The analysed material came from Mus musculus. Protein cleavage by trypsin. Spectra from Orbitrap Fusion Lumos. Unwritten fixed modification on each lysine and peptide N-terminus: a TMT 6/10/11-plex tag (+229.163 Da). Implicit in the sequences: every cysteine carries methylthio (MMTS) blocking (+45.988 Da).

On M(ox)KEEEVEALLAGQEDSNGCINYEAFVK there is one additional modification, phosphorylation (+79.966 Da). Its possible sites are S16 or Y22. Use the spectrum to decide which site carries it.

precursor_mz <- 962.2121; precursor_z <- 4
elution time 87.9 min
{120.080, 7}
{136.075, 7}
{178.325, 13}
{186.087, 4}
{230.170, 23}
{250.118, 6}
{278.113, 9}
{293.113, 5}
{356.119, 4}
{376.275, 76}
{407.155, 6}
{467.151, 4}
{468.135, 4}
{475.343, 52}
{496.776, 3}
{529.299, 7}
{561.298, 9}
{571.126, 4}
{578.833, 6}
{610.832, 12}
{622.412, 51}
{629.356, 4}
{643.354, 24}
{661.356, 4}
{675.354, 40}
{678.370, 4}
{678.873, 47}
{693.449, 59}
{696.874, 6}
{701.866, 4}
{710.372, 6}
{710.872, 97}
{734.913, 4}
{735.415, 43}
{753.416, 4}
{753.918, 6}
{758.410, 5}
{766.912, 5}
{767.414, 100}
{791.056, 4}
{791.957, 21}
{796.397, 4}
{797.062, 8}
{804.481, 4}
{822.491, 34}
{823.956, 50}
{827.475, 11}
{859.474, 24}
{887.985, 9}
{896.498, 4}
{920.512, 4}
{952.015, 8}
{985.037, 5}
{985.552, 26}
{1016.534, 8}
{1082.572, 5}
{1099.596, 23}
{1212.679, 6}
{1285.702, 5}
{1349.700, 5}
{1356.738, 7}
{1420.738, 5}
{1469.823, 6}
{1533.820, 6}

Site assignment: S16 (M(ox)KEEEVEALLAGQEDS(ph)NGCINYEAFVK). Evidence: y6 at 985.552, y7 at 1099.596 and y8 at 1212.679. Fits S16. Does not fit Y22.

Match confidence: 0.99
Peak assignments: y1 376.275, y2 475.343, y3 622.412, y4 693.449, y5 822.491, y6 985.552, y7 1099.596, y8 1212.679, b4 2+ 496.776, b5 2+ 561.298, b6 2+ 610.832, b7 1349.700, b7 2+ 675.354, b8 1420.738, b8 2+ 710.872, b9 1533.820, b9 2+ 767.414, b10 2+ 823.956, b11 2+ 859.474, b12 2+ 887.985, b13 2+ 952.015, b14 2+ 1016.534, y5-H2O 804.481, y7-NH3 1082.572, b7-CH4SO 1285.702, b8-CH4SO 1356.738, b8-H2O 2+ 701.866, b9-CH4SO 1469.823, b9-H2O 2+ 758.410, GQ internal 186.087, NY-CO internal 250.118, NY internal 278.113, YE internal 293.113, NYE internal 407.155, immonium F 120.080, immonium Y 136.075, whole tag 230.170